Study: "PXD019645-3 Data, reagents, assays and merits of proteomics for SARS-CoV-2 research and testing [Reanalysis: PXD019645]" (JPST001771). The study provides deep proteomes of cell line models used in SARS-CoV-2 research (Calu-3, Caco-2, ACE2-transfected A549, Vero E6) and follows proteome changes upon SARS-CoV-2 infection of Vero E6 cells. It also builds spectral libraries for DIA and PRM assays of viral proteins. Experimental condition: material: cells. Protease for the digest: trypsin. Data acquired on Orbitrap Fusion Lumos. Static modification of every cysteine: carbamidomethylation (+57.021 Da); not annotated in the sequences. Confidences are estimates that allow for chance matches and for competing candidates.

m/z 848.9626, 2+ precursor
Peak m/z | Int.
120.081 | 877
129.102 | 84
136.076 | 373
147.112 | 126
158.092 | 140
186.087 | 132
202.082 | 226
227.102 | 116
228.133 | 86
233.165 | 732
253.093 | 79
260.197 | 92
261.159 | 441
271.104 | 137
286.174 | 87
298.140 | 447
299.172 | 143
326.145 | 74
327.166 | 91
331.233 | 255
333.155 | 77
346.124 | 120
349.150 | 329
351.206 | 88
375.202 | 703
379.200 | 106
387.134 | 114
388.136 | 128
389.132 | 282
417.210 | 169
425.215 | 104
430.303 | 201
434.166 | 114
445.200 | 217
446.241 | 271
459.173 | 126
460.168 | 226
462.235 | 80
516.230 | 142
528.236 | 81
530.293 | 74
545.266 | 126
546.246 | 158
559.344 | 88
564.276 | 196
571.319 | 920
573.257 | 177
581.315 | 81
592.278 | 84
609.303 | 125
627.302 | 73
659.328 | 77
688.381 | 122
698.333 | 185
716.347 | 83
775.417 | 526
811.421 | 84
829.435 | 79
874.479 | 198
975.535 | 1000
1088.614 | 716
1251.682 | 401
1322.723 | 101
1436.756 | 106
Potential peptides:
- FLNAYITVSEEVALK (99%)
Formula: C79H125N17O24
Calculated mass: 1695.9083 Da
Bond coverage: 13 of 14
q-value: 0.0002
Neutral mass: 1695.911 Da
Order not shown by the fragments: F1-L2
Fragment ions:
immonium F 120.081
y1-H2O 129.102
immonium Y 136.076
y1 147.112
NA-CO internal 158.092
NA internal 186.087
LN internal 228.133
a2 233.165
y2 260.197
b2 261.159
LNA internal 299.172
y3 331.233
SEE internal 346.124
NAY internal 349.150
b3 375.202
y4 430.303
b4 446.241
LNAY internal 462.235
y5 559.344
b5-NH3 592.278
b5 609.303
y6 688.381
y7 775.417
y8 874.479
y9 975.535
y10 1088.614
y11 1251.682
y12 1322.723
y13 1436.756